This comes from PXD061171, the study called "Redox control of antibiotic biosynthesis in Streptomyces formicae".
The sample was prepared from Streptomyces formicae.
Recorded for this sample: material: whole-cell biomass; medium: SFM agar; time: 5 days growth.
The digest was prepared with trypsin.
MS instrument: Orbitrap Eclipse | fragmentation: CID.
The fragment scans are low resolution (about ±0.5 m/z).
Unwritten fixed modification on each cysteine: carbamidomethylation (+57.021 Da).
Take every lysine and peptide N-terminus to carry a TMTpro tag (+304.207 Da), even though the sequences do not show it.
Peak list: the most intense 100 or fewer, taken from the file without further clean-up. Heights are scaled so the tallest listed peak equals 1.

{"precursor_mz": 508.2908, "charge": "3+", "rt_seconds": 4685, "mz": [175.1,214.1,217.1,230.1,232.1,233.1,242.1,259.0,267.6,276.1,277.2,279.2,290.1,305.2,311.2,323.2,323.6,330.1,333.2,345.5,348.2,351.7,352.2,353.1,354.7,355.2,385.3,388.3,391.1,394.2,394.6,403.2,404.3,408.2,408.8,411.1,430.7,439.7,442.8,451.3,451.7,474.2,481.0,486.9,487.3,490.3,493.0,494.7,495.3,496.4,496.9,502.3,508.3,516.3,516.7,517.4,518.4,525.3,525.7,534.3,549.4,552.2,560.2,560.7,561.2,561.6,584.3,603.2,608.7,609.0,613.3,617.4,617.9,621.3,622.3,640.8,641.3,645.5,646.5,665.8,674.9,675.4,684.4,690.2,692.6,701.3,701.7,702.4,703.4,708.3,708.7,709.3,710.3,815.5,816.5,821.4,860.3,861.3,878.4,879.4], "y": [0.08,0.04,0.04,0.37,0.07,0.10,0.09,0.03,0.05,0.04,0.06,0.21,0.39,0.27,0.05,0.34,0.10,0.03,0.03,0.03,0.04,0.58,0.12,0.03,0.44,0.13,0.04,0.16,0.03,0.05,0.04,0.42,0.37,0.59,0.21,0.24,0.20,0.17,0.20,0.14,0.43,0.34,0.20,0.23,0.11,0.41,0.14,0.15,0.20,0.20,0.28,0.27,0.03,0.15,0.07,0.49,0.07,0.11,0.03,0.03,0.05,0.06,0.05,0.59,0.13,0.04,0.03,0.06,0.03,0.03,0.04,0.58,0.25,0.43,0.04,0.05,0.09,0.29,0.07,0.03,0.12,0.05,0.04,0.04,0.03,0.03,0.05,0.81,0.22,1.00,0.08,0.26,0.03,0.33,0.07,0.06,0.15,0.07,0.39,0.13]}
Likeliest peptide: VIQGLSM(+15.99)AIDR - 0.99
Mods: oxidation on M7 | Molecular formula: C59[13C]7H116N16[15N]2O20S | Calculated monoisotopic mass: 1521.8510 Da | Mass error: -0.3 ppm | Matched intensity: 55% | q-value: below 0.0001 | Order not fixed by the main ion series: V1-I2
Fragment ions:
y6 708.3
b4 702.4
b8^2 or y10^2 560.7
b5^2 408.2
a3 or b9^2 617.4
b2 517.4
y6^2 354.7
y5 621.3
b6^2 451.7
y3 403.2
y8 878.4
y2 290.1
y4 474.2
b5 815.5
b3 645.5
precursor-H2O^3 502.3
y7^2 411.1
b4 13C 703.4
b6-H2O^2 442.8
y8^2 439.7
b7-H2O^2 516.3
y8 13C 879.4
b10^2 674.9
b7^2 525.3
y1 175.1
b3 13C 646.5
b2 13C 518.4
b5 13C 816.5
y7 821.4
y5^2 311.2
y5 13C 622.3